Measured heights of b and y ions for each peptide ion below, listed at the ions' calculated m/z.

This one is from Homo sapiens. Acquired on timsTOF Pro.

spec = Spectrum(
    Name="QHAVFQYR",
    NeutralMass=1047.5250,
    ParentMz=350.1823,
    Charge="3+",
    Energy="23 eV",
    ms2=[(266.125,100.0,"b(2)+"),(337.162,95.3,"b(3)+"),(338.182,46.2,"y(2)+"),(392.211,55.7,"y(6)++"),(436.230,59.4,"b(4)+"),(466.241,75.5,"y(3)+"),(613.309,36.8,"y(4)+"),(783.415,29.2,"y(6)+")]
)

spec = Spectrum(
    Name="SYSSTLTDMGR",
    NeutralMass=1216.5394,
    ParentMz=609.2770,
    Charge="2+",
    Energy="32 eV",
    ms2=[(251.103,75.4,"b(2)+"),(338.135,33.1,"b(3)+"),(363.181,54.6,"y(3)+"),(425.167,60.1,"b(4)+"),(478.208,100.0,"y(4)+"),(579.255,88.3,"y(5)+"),(639.298,28.2,"b(6)+"),(692.340,55.2,"y(6)+"),(793.387,59.5,"y(7)+"),(880.419,52.1,"y(8)+"),(967.451,44.2,"y(9)+")]
)

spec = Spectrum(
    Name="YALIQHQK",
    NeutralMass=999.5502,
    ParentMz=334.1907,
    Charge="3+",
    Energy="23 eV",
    ms2=[(275.171,100.0,"y(2)+"),(348.192,28.2,"b(3)+"),(412.230,44.4,"y(3)+"),(540.289,55.6,"y(4)+"),(653.373,21.8,"y(5)+"),(766.457,54.9,"y(6)+")]
)

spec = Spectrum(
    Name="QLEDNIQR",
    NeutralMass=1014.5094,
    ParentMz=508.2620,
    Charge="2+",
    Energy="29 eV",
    ms2=[(416.262,56.1,"y(3)+"),(530.305,65.5,"y(4)+"),(600.262,49.3,"b(5)+"),(645.331,100.0,"y(5)+"),(774.374,36.5,"y(6)+"),(887.458,14.9,"y(7)+")]
)

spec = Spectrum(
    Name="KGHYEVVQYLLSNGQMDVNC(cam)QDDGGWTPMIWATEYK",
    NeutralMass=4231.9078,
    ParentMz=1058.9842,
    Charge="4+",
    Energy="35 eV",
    ms2=[(310.176,30.8,"y(2)+"),(399.195,58.3,"y(6)++"),(486.246,22.4,"b(4)+"),(569.784,44.9,"y(9)++"),(609.319,51.9,"b(10)++"),(611.304,38.5,"y(5)+"),(665.861,40.4,"b(11)++"),(709.377,60.3,"b(12)++"),(794.910,52.6,"b(14)++"),(797.383,37.8,"y(6)+"),(910.467,100.0,"y(7)+"),(924.459,46.1,"b(16)++"),(941.484,41.7,"b(8)+"),(1086.462,95.5,"y(18)++"),(1138.560,41.0,"y(9)+"),(1239.608,17.3,"y(10)+"),(1497.661,30.8,"b(26)++"),(1531.790,12.2,"b(13)+"),(1539.730,46.8,"y(13)+")]
)

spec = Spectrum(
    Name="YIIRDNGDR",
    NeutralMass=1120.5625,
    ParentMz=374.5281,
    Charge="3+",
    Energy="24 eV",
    ms2=[(290.146,52.6,"y(2)+"),(347.167,73.7,"y(3)+"),(366.673,100.0,"y(6)++"),(423.215,71.0,"y(7)++"),(461.210,74.6,"y(4)+"),(479.757,83.3,"y(8)++"),(576.237,49.1,"y(5)+")]
)

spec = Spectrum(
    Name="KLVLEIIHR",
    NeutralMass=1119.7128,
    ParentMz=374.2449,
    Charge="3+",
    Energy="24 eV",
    ms2=[(312.178,21.2,"y(2)+"),(341.255,100.0,"b(3)+"),(390.740,29.2,"y(6)++"),(425.262,30.7,"y(3)+"),(454.339,42.0,"b(4)+"),(538.346,48.6,"y(4)+"),(583.381,26.0,"b(5)+"),(667.389,42.9,"y(5)+"),(696.465,34.4,"b(6)+"),(780.473,6.1,"y(6)+")]
)

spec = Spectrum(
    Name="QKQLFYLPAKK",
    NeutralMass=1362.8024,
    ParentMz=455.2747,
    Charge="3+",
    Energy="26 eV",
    ms2=[(346.245,100.0,"y(3)+"),(385.219,60.2,"b(3)+"),(443.298,96.3,"y(4)+"),(618.379,72.2,"y(10)++"),(645.372,60.2,"b(5)+"),(808.435,43.5,"b(6)+"),(866.513,20.4,"y(7)+")]
)

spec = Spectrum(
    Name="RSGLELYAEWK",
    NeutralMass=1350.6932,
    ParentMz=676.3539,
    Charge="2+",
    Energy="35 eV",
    ms2=[(301.162,64.3,"b(3)+"),(333.192,100.0,"y(2)+"),(414.246,72.6,"b(4)+"),(462.235,48.8,"y(3)+"),(533.272,56.5,"y(4)+"),(543.289,92.9,"b(5)+"),(656.373,54.2,"b(6)+"),(696.335,60.7,"y(5)+"),(809.419,26.2,"y(6)+"),(819.436,53.0,"b(7)+"),(890.473,58.3,"b(8)+"),(1019.516,61.9,"b(9)+"),(1205.595,45.8,"b(10)+")]
)